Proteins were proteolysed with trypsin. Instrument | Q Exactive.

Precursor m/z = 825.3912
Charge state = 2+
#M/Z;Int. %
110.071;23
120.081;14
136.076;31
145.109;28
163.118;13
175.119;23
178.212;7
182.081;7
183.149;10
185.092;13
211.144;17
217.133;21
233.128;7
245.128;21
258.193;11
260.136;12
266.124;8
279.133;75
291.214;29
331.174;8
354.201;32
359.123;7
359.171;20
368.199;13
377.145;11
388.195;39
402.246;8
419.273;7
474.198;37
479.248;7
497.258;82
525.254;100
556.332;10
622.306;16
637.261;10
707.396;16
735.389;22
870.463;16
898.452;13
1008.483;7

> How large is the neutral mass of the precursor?
That works out to 1648.768 Da: (m/z − 1.00728) × 2.

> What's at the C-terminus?
That is tyrosine (Y).

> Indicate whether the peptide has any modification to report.
Yes. Present: an iTRAQ 4-plex tag on the N-terminus.

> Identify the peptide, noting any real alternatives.
  (itraq4)-DAGHPLYPFNDPY: 0.99

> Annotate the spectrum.
182.081 y1, 279.133 y2, 260.136 b1, 331.174 b2, 388.195 b3, 525.254 b4, 622.306 b5, 735.389 b6, 368.199 b6(2+), 898.452 b7, 637.261 y5-H2O, 497.258 a4, 707.396 a6, 870.463 a7, 183.149 int. PL-CO, 211.144 int. PL, 217.133 int. PF-CO, 245.128 int. PF, 266.124 int. AGH, 359.171 int. PFN, 377.145 int. FND, 474.198 int. PFND, 110.071 imm H, 120.081 imm F, 136.076 imm Y, 145.109 tag ion

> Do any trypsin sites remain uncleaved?
Zero.